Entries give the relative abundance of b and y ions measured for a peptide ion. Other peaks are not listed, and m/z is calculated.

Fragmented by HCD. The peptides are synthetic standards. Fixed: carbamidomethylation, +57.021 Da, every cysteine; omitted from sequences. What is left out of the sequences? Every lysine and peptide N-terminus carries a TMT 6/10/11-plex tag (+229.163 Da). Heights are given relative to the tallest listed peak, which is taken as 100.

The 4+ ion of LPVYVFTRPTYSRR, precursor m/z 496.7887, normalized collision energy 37
175.119: 36 = y1
343.254: 100 = b1
346.193: 1 = y8+++
390.212: 3 = y6++
395.216: 7 = y9+++
428.239: 11 = y10+++
440.307: 10 = b2
468.262: 2 = y7++
482.593: 9 = y11+++
518.786: 12 = y8++
539.375: 84 = b3
547.967: 7 = y13+++
592.320: 56 = y9++
604.012: 3 = b13+++
641.854: 39 = y10++
702.439: 31 = b4
723.386: 27 = y11++
772.920: 3 = y12++
779.416: 3 = y6
801.507: 3 = b5
821.447: 4 = y13++

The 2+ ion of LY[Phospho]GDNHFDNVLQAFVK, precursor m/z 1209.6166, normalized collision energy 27
343.254: 11 = b1
376.276: 100 = y1
475.344: 31 = y2
586.284: 12 = b2
622.413: 36 = y3
693.450: 32 = y4
758.332: 76 = b4
821.508: 28 = y5
872.375: 20 = b5
898.914: 10 = b13++
934.592: 34 = y6
972.448: 12 = b14++
1009.434: 19 = b6
1021.982: 18 = b15++
1033.661: 8 = y7
1038.493: 6 = y15++
1147.704: 81 = y8
1156.503: 16 = b7
1262.731: 11 = y9
1271.530: 59 = b8
1385.573: 6 = b9
1409.799: 17 = y10
1484.641: 15 = b10
1597.725: 16 = b11
1660.901: 31 = y12
1725.784: 13 = b12
1796.821: 11 = b13

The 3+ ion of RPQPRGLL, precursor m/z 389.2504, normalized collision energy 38
132.102: 85 = y1
193.639: 31 = b1++
242.166: 5 = b2++
245.186: 5 = y2
306.195: 46 = b3++
354.721: 15 = b4++
386.271: 10 = b1
390.740: 8 = y7++
432.772: 5 = b5++
458.309: 5 = y4
461.283: 3 = b6++
483.324: 67 = b2
555.361: 100 = y5
611.383: 5 = b3
683.420: 8 = y6
708.435: 5 = b4
780.473: 46 = y7

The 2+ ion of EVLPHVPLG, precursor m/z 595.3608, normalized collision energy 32
189.123: 7 = y2
286.176: 92 = y3
359.213: 3 = b1
385.245: 6 = y4
403.242: 100 = b5++
452.776: 19 = b6++
458.281: 9 = b2
501.303: 2 = b7++
557.845: 2 = b8++
571.365: 64 = b3
668.418: 12 = b4
805.477: 39 = b5
904.545: 23 = b6

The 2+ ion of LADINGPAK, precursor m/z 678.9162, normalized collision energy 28
343.254: 37 = b1
376.276: 27 = y1
414.291: 22 = b2
447.313: 1 = y2
529.318: 100 = b3
544.366: 20 = y3
601.387: 31 = y4
642.402: 29 = b4
715.430: 37 = y5
756.445: 23 = b5
813.467: 14 = b6
828.514: 59 = y6
910.520: 2 = b7
943.541: 13 = y7
981.557: 8 = b8
1014.578: 22 = y8

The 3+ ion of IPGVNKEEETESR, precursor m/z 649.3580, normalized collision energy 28
175.119: 10 = y1
262.151: 24 = y2
343.254: 40 = b1
391.194: 1 = y3
492.241: 6 = y4
497.328: 3 = b3
534.352: 3 = b6++
596.397: 2 = b4
598.874: 4 = b7++
618.817: 1 = y8++
621.284: 4 = y5
663.395: 6 = b8++
675.839: 4 = y9++
725.373: 2 = y10++
727.916: 7 = b9++
750.326: 5 = y6
753.883: 5 = y11++
778.440: 4 = b10++
802.410: 100 = y12++
842.962: 14 = b11++
879.369: 3 = y7
886.478: 6 = b12++
1350.670: 1 = y9

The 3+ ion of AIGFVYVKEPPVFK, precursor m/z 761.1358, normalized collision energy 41
301.207: 100 = b1
360.236: 8 = y4++
376.276: 54 = y1
408.763: 15 = y5++
414.291: 38 = b2
471.313: 35 = b3
523.344: 54 = y2
618.381: 52 = b4
622.413: 13 = y3
651.913: 7 = y7++
668.923: 25 = b8++
701.447: 4 = y8++
717.450: 42 = b5
719.465: 56 = y4
733.445: 24 = b9++
781.971: 7 = b10++
782.979: 6 = y9++
816.518: 90 = y5
832.513: 2 = y10++
880.032: 2 = b12++
880.513: 28 = b6
934.558: 3 = y12++
945.561: 7 = y6
979.581: 15 = b7
991.100: 1 = y13++
1302.819: 1 = y7
1336.839: 1 = b8

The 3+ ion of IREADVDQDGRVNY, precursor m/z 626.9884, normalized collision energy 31
407.735: 100 = b5++
514.782: 79 = b7++
578.812: 7 = b8++
608.315: 36 = y5
636.325: 50 = b9++
851.401: 14 = y7
1065.496: 7 = y9

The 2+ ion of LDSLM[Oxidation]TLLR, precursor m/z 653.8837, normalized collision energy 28
175.119: 100 = y1
343.254: 50 = b1
458.281: 100 = b2
849.486: 25 = y7